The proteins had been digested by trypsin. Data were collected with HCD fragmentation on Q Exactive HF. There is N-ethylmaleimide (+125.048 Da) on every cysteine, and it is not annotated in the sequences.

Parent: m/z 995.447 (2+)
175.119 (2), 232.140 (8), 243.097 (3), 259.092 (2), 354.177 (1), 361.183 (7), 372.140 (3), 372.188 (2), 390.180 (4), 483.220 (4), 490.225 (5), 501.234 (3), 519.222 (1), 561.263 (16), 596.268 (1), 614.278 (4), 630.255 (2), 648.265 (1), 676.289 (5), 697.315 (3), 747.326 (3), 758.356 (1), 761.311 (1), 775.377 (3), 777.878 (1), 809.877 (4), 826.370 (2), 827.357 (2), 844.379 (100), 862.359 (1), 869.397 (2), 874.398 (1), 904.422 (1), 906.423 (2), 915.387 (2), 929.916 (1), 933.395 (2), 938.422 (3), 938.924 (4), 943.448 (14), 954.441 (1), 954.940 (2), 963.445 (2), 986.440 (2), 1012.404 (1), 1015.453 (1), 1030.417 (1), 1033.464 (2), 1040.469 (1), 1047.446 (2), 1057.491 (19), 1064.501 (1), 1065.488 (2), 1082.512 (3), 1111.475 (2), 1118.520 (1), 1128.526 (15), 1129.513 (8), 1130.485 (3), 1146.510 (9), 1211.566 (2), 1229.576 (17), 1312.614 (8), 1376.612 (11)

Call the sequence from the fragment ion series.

The precursor ion (m/z 995.447, charge 2+) has a neutral mass of 1988.879 Da.

y fragments, read from the C-terminus, starting with one water and one proton (19.018):
y1 175.119: +156.101 = R
y2 232.140: +57.021 = G
y3 361.183: +129.043 = E
y4 490.225: +129.042 = E
y5 561.263: +71.038 = A
y6 676.289: +115.026 = D
y7 747.326: +71.037 = A
y8 844.379: +97.053 = P
y9 943.448: +99.069 = V
y10 1057.491: +114.043 = N
y11 1128.526: +71.035 = A
y12 1229.576: +101.050 = T
y13 1376.612: +147.036 = M(+15.99)
From the end of the y ladder to the whole peptide (MH+): 613.27 = residues left unassigned

b series (read from the N-terminus; start 1.007, a proton):
b2 243.097: +242.090 = a gap consistent with N + Q
b3 372.140: +129.043 = E
b? 614.278: +242.138 = a gap consistent with E + L/I, or K + N
b? 761.311: +147.033 = M(+15.99)
b? 862.359: +101.048 = T
b? 933.395: +71.036 = A
b? 1047.446: +114.051 = N
b? 1146.510: +99.064 = V

Partial sequence: <242.090>E<242.138>M(ox)TANVPADAEEGR.

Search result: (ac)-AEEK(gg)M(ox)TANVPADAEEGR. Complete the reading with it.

- (ac)-AE: calculated 242.090, observed 242.090
- K(gg): calculated 242.138, observed 242.138
Calculated mass 1988.875 Da; observed 1988.879 Da.

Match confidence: 0.99
Peak labels:
ion	m/z
y8	844.379
y10	1057.491
y12	1229.576
y5	561.263
y11	1128.526
y9	943.448
y13	1376.612
b9	1146.510
y2	232.140
y13-CH4SO	1312.614
y3	361.183
y6	676.289
y4	490.225
y14++	809.877
y16++	938.924
int. K(gg)M(ox)	390.180
b4	614.278
y7	747.326
b9-CH4SO	1082.512
b2	243.097
b3	372.140
b5-CH4SO	697.315
b7	933.395
p-CH4SO++	963.445
int. EE	259.092
p-H2O++	986.440
b7-H2O	915.387
b8	1047.446
int. EK(gg)	372.188
y1	175.119
y8-H2O	826.370
y8-NH3	827.357
y12-H2O	1211.566
b7-CH4SO	869.397
b5	761.311
b4-H2O	596.268
y14-CH4SO++	777.878
b8-NH3	1030.417
b6	862.359
y15++	874.398
int. EK(gg)M(ox)	519.222
y16-H2O++	929.916
int. EK(gg)-H2O	354.177
int. EEK(gg)M(ox)	648.265
y10-NH3	1040.469
a9	1118.520